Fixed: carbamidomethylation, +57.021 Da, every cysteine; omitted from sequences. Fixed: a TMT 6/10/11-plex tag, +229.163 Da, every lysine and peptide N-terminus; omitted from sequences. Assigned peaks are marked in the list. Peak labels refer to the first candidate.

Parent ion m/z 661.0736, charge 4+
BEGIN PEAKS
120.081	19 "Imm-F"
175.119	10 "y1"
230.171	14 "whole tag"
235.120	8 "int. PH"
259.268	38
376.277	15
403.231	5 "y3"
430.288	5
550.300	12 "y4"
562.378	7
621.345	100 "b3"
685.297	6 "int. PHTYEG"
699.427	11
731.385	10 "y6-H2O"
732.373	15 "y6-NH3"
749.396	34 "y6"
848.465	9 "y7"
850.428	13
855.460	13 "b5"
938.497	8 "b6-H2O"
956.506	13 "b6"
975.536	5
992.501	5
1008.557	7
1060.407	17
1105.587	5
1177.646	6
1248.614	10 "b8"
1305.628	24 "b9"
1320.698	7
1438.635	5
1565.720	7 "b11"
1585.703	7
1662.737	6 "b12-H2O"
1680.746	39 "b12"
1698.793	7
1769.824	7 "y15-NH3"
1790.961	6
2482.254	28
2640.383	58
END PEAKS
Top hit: IYDPHTYEGMEDLVQAFVER
Conf.: 0.99
Calculated mass: 2640.2733 Da
Precursor mass error: -3.0 ppm
Share of listed intensity explained: 59%
Bonds covered: 12 of 19

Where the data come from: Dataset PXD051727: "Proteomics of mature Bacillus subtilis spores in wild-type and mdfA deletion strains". The origin of the sample is Bacillus subtilis PY79. Proteins were digested with trypsin. The peptides were measured on Orbitrap Fusion.